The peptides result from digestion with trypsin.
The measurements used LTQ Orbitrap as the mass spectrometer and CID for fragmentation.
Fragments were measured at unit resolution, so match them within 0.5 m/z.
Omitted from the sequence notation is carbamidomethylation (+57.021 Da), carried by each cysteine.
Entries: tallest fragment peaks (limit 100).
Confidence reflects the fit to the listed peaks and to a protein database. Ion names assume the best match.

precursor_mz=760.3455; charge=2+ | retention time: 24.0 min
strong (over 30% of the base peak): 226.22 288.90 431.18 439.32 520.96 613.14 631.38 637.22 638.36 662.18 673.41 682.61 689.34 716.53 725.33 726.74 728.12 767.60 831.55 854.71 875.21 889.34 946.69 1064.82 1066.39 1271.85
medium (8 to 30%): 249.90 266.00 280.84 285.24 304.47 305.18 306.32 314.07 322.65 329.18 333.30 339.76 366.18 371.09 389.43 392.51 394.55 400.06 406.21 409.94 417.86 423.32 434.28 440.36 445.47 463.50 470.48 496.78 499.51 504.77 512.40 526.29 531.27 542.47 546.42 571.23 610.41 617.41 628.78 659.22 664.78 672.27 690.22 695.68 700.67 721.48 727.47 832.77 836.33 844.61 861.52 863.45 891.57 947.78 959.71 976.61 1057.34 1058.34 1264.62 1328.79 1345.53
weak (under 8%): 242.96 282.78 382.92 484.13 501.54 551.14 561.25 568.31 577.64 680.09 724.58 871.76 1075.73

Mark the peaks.
- y9, 946.69
- y13++ or b14++, 673.41
- y8, 831.55
- b9, 889.34
- y6, 631.38
- y4-H2O, 439.32
- b7, 689.34
- y2-H2O, 285.24
- y5-H2O, 526.29
- y9 M+1, 947.78
- b5 or b9++, 445.47
- b7-NH3, 672.27
- b7 M+1, 690.22
- b14 or y13, 1345.53
- a6, 546.42
- b10, 976.61
- y10, 1075.73

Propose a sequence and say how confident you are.
  SSGGREDAESSGPQR, very high

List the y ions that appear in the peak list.
y6, y8, y9 and y10.

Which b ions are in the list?
b7, b9 and b10.

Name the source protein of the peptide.
Jupiter microtubule associated homolog 1 (JPT1, Q3T0T5), residues 70 to 84.